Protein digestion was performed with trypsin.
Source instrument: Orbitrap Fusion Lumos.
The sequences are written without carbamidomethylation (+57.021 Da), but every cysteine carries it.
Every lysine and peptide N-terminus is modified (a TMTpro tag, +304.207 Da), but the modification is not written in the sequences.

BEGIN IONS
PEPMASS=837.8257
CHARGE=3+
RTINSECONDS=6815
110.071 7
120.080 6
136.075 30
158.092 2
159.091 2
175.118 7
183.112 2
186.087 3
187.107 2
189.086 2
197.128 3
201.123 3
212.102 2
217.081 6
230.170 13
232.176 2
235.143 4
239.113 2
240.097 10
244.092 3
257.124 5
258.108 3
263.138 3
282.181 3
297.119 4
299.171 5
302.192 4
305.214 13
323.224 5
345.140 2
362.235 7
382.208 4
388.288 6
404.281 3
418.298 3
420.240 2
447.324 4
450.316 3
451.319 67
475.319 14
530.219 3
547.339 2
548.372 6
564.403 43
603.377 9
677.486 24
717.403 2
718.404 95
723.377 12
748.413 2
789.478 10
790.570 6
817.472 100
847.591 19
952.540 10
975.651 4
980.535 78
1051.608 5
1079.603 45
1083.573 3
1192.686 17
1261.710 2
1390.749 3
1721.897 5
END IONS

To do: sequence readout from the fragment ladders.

The precursor appears at m/z 837.8257 with charge 3+; its neutral mass is 2510.455 Da.

y series, C-terminal residue first, counted from water plus a proton (19.018):
y1 451.319: +432.301 = K(+304.21)
y2 564.403: +113.084 = L/I
y3 677.486: +113.083 = L/I
y4 790.570: +113.084 = L/I
y5 847.591: +57.021 = G
y6 975.651: +128.060 = Q
Remainder from the last y ion to MH+: 1535.81 = a gap (residues unknown)

The b-ion series, read from the N-terminus, with a start of 1.007 (one proton):
b1 362.235: +361.228 = G with the terminal +304.21
b2 475.319: +113.084 = L/I
b3 603.377: +128.058 = Q
b4 718.404: +115.027 = D
b5 817.472: +99.068 = V
b6 980.535: +163.063 = Y
b7 1079.603: +99.068 = V
b8 1192.686: +113.083 = L/I
b ion 1721.897: +529.211 = a gap (residues unknown)

Joining the ladders at b 1192.686 and y 975.651: 344.13 = a gap (residues unknown)

The steps fix GLQDVYVL[344.13]QGLLLK, where a mass stands for residues that they leave open. Each L may be isoleucine.

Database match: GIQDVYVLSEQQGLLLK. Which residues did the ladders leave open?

The gap of 344.13 is SEQ, calculated 344.133.
The whole peptide comes to 2510.461 Da, against 2510.455 measured.

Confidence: 0.99
Identified fragments: 817.47 -> b(5), 718.40 -> b(4), 980.54 -> b(6), 451.32 -> y(1), 1079.60 -> b(7), 564.40 -> y(2), 136.08 -> immonium Y, 677.49 -> y(3), 847.59 -> y(5), 1192.69 -> b(8), 475.32 -> b(2), 305.21 -> tag ion, 789.48 -> a(5), 240.10 -> int(EQ-H2O), 952.54 -> a(6), 603.38 -> b(3), 362.24 -> b(1), 217.08 -> int(SE), 790.57 -> y(4), 1721.90 -> b(13), 1051.61 -> a(7), 257.12 -> int(QQ), 299.17 -> int(QGL), 447.32 -> a(2), 235.14 -> int(VY-CO), 975.65 -> y(6), 186.09 -> int(QG), 201.12 -> int(LS), 263.14 -> int(VY), 258.11 -> int(EQ), 244.09 -> int(QD), 1390.75 -> b(10)-H2O, 1261.71 -> b(9)-H2O, 345.14 -> int(SEQ), 189.09 -> int(SE-CO), 183.11 -> int(LS-H2O), 158.09 -> int(QG-CO)